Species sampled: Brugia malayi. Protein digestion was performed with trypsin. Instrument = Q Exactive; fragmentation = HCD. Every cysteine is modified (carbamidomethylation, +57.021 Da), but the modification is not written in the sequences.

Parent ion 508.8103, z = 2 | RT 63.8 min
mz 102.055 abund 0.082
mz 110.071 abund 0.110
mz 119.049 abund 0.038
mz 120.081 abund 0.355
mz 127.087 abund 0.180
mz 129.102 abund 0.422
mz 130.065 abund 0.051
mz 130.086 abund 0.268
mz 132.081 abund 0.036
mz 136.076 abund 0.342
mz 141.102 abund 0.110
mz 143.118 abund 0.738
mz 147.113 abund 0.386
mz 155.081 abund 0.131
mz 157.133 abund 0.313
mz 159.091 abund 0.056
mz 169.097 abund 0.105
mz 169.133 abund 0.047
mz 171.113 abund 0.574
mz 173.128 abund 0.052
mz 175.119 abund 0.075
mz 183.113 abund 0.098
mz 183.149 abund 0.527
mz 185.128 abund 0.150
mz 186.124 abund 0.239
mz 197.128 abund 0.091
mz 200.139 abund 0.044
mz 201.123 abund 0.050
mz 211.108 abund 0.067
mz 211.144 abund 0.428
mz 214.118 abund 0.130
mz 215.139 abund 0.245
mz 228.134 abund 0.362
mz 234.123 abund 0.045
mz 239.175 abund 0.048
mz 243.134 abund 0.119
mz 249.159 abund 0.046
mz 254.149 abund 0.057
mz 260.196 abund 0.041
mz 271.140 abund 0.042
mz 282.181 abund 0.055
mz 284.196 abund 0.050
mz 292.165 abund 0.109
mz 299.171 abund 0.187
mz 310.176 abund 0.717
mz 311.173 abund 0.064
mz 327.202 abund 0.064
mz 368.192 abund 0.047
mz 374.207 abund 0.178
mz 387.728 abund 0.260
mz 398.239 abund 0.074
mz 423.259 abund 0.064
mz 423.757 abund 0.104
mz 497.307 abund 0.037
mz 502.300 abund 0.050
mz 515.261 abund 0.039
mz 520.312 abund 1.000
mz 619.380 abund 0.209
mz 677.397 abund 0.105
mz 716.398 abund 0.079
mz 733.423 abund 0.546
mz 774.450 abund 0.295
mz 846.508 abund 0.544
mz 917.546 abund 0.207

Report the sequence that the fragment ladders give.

Charge 2+ and m/z 508.8103 put the neutral mass of the precursor at 1015.606 Da.

y series read C-terminus first; origin at water plus a proton (19.018):
y1 147.113: +128.095 = K
y2 310.176: +163.063 = Y
y3 423.259: +113.083 = L/I
y4 520.312: +97.053 = P
y5 619.380: +99.068 = V
y6 733.423: +114.043 = N
y7 846.508: +113.085 = L/I
y8 917.546: +71.038 = A
Step from the last y ion to MH+: 99.07 = V

b-ion series, N-terminus onward, starting at 1.007 (a proton):
b2 171.113: +170.106 = a gap that may be A + V, or G + L/I (this step gives no order)
b3 284.196: +113.083 = L/I
b4 398.239: +114.043 = N
b5 497.307: +99.068 = V

The peptide in the match is VAINVPIYK, at 1015.607 Da by calculation. The mass differences alone cannot distinguish L from I.

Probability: 0.99
Assignments:
m/z 129.102: y1-H2O
m/z 130.086: y1-NH3
m/z 136.076: immonium Y
m/z 143.118: a2
m/z 147.113: y1
m/z 157.133: internal AI-CO
m/z 169.133: internal VP-CO
m/z 171.113: b2
m/z 183.149: internal PI-CO
m/z 185.128: internal AI
m/z 186.124: internal NV-CO
m/z 197.128: internal VP
m/z 200.139: internal IN-CO
m/z 211.144: internal PI
m/z 214.118: internal NV
m/z 228.134: internal IN
m/z 284.196: b3
m/z 292.165: y2-H2O
m/z 299.171: internal AIN
m/z 310.176: y2
m/z 311.173: internal NVP
m/z 327.202: internal INV
m/z 374.207: internal PIY
m/z 398.239: b4
m/z 423.259: y3
m/z 423.757: y7^2
m/z 497.307: b5
m/z 502.300: y4-H2O
m/z 520.312: y4
m/z 619.380: y5
m/z 716.398: y6-NH3
m/z 733.423: y6
m/z 846.508: y7
m/z 917.546: y8